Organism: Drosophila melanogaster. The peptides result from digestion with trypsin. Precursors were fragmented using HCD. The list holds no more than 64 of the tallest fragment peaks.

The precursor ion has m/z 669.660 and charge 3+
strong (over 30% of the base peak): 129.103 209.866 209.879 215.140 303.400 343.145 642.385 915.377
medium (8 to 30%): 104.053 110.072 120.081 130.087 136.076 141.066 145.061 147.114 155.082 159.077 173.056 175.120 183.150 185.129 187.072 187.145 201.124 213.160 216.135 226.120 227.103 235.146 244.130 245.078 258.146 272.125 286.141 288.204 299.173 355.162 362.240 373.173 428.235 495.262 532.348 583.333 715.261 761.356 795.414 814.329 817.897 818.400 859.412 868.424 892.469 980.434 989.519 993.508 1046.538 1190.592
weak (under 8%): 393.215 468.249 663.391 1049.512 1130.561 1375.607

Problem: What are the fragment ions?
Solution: 129.103: y1-H2O, 244.130: a3, 868.424: y15++, 147.114: y1, 110.072: imm(H), 355.162: b4-H2O, 761.356: y13++, 362.240: y3, 272.125: b3, 993.508: y9, 173.056: b2, 120.081: imm(F), 130.087: y1-NH3, 258.146: int(GVT), 373.173: b4, 145.061: a2, 817.897: y14++, 859.412: y15-H2O++, 532.348: y5, 104.053: imm(M), 1130.561: y10, 468.249: b5-H2O, 663.391: y6

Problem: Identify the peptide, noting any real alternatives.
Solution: N(deam)GVTLFDEHSNEMGISKK [0.98]